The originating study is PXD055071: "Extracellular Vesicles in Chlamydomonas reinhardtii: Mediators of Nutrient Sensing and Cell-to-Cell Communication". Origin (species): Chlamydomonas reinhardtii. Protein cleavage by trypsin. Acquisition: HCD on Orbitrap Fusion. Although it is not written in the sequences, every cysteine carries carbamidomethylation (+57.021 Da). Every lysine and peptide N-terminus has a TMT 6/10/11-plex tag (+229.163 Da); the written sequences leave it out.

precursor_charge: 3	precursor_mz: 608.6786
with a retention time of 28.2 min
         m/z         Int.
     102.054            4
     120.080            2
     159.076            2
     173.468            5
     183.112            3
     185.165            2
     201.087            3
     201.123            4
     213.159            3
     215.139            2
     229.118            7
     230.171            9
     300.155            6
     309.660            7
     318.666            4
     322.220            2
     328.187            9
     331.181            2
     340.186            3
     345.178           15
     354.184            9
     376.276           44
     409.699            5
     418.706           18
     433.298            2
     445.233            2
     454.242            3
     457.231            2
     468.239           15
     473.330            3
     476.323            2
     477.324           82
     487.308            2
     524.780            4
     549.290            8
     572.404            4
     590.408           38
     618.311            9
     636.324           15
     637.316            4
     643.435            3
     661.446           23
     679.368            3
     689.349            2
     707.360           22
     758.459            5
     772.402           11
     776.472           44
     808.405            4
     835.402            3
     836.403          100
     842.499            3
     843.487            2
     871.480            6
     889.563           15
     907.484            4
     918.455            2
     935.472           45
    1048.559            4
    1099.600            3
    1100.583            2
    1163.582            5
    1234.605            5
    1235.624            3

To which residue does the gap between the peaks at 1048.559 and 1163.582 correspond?
Delta = 115.023; match: aspartate (D) (residue mass 115.027).

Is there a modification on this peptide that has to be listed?
Yes. What should be reported: oxidation on M3.

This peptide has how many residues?
It has 13 residues.

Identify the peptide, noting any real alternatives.
ATM(+15.99)SAEVLDALTK
ID confidence: near certain, 99%

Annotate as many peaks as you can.
102.054 is E immonium; 159.076 is internal SA; 185.165 is internal VL-CO; 201.087 is internal AE; 201.123 is internal EV-CO; 213.159 is internal VL; 215.139 is internal LT; 229.118 is internal EV; 230.171 is tag ion; 300.155 is internal AEV; 322.220 is y4-H2O++; 328.187 is internal VLD; 376.276 is y1; 457.231 is internal EVLD; 477.324 is y2; 549.290 is b3; 590.408 is y3; 618.311 is b4-H2O; 636.324 is b4; 643.435 is y4-H2O; 661.446 is y4; 679.368 is a5; 689.349 is b5-H2O; 707.360 is b5; 758.459 is y5-H2O; 772.402 is b6-CH4SO; 776.472 is y5; 808.405 is a6; 836.403 is b6; 889.563 is y6; 935.472 is b7; 1048.559 is b8; 1163.582 is b9

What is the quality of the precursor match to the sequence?
The computed m/z is 608.6778; the error is therefore +1.3 ppm.